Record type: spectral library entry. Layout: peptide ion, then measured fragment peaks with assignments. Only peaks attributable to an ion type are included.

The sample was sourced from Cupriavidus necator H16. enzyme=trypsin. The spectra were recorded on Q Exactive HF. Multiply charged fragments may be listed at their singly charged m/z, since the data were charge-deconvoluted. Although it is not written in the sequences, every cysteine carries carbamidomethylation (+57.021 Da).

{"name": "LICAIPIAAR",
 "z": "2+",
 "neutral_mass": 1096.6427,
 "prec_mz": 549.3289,
 "m_z": [112.087, 133.043, 158.092, 175.119, 199.181, 227.175, 282.182, 300.167, 345.160, 387.207, 458.244, 510.305, 527.331, 640.414, 711.460, 871.481],
 "y": [9.2, 37.3, 19.3, 81.5, 85.9, 14.0, 8.3, 9.2, 34.2, 12.7, 6.3, 8.8, 100.0, 15.2, 22.4, 72.3],
 "annotation": ["imm(R-NH3)", "imm(C(cam))", "y1-NH3", "y1", "a2", "b2", "int. AIP", "y3-NH3", "int. ICA", "b3", "b4", "y5-NH3", "y5", "y6", "y7", "y8"]}
Conf.: 99%

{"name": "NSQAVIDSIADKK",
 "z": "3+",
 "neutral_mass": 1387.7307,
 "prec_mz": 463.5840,
 "m_z": [101.071, 129.102, 130.086, 147.113, 174.088, 185.055, 202.082, 275.209, 287.136, 315.167, 384.149, 390.234, 401.178, 461.272, 574.355, 643.377, 661.389, 776.408, 889.497],
 "y": [27.7, 100.0, 15.1, 20.4, 22.7, 6.2, 18.6, 43.0, 14.0, 6.3, 5.3, 6.8, 16.9, 34.8, 7.4, 6.5, 11.4, 15.0, 15.8],
 "annotation": ["imm(Q)", "y1-H2O", "y1-NH3", "y1", "a2", "b2-NH3", "b2", "y2", "int. SQA", "int. ADK", "b4-NH3", "y3", "b4", "y4", "y5", "y6-H2O", "y6", "y7", "y8"]}
Conf.: 99%

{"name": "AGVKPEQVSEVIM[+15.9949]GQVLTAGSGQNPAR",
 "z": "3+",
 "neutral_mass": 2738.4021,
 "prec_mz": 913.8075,
 "m_z": [101.072, 129.113, 158.092, 175.119, 186.088, 200.141, 205.064, 217.081, 228.134, 228.172, 246.154, 261.128, 285.156, 316.150, 326.182, 333.122, 343.208, 355.162, 360.196, 432.191, 440.224, 454.229, 457.250, 582.319, 642.327, 710.384, 729.361, 769.365, 786.385, 809.447, 857.419, 958.470, 1025.524, 1071.556, 1124.590, 1170.614, 1237.666, 1355.686, 1356.711, 1384.715, 1441.729],
 "y": [19.7, 7.1, 7.2, 24.5, 25.4, 4.9, 15.9, 5.6, 12.3, 7.5, 5.3, 9.3, 8.3, 8.1, 8.0, 41.1, 25.5, 8.9, 9.0, 8.2, 6.0, 13.9, 13.8, 13.0, 30.5, 10.0, 25.4, 6.3, 99.7, 12.1, 65.3, 94.9, 23.7, 100.0, 53.5, 43.2, 30.3, 16.8, 10.1, 6.0, 6.6],
 "annotation": ["a2", "imm(R)", "y1-NH3", "y1", "int. GQ", "a3", "int. M[+15.9949]G", "int. SE", "b3", "int. VK", "y2", "int. IM[+15.9949]", "int. GQV", "int. VSE", "y3-NH3", "int. M[+15.9949]GQ", "y3", "int. PEQ", "int. VIM[+15.9949]", "int. M[+15.9949]GQV", "y4-NH3", "int. PEQV", "y4", "b6", "y6", "b7", "y7", "y8-NH3", "y8", "b8", "y9", "y10", "b10", "y11", "b11", "y12", "b12", "y14", "a13", "b13", "b14"]}
Conf.: 99%